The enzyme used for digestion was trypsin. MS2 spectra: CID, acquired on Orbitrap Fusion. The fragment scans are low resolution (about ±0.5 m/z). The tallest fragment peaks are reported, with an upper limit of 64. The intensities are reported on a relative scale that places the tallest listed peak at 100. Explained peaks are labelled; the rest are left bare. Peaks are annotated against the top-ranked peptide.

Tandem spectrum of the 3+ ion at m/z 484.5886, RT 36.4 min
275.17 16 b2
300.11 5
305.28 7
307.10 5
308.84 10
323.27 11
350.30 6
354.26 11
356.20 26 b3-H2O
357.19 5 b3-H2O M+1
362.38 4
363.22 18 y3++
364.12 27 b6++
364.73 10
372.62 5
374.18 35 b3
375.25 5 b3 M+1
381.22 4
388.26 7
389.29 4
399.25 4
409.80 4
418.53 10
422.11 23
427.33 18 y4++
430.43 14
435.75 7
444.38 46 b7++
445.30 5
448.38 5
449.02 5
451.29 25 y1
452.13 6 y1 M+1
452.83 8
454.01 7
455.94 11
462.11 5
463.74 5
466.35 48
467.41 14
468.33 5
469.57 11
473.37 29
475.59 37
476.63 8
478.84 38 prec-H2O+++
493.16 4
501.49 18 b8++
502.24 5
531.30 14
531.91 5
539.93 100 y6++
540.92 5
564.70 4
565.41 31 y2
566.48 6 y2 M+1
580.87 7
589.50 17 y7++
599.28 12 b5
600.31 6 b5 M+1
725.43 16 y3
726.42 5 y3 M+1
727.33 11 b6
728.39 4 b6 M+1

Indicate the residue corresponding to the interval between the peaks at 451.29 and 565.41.
The interval measures 114.12 and matches asparagine (N), residue mass 114.04.

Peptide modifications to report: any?
Yes. To report: carbamidomethylation on C7 and a TMTpro tag on K9.

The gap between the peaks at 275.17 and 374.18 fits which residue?
It works out to 99.01, which fits valine (V) (residue mass 99.07).

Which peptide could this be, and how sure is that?
HHVPQQC(cam)NK(tmtpro)
Assignment confidence: very high